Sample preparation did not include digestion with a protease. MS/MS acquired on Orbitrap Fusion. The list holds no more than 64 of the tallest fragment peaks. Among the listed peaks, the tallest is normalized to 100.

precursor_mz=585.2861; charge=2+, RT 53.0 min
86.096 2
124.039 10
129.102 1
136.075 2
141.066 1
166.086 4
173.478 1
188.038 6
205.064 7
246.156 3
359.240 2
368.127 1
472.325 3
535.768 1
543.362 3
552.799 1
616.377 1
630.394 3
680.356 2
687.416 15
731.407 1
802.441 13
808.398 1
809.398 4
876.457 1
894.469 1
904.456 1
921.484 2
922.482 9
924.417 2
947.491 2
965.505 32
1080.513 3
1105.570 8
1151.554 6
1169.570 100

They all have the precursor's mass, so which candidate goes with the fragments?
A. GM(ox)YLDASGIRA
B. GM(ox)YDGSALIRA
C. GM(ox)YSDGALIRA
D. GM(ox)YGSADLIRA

B

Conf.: 0.99
What each peak is:
mz,ion
86.096,Imm-L/I
136.075,Imm-Y
141.066,b2-CH4SO
205.064,b2
246.156,y2
359.240,y3
368.127,b3
472.325,y4
543.362,y5
630.394,y6
687.416,y7
802.441,y8
924.417,b9
947.491,y9-H2O
965.505,y9
1080.513,b10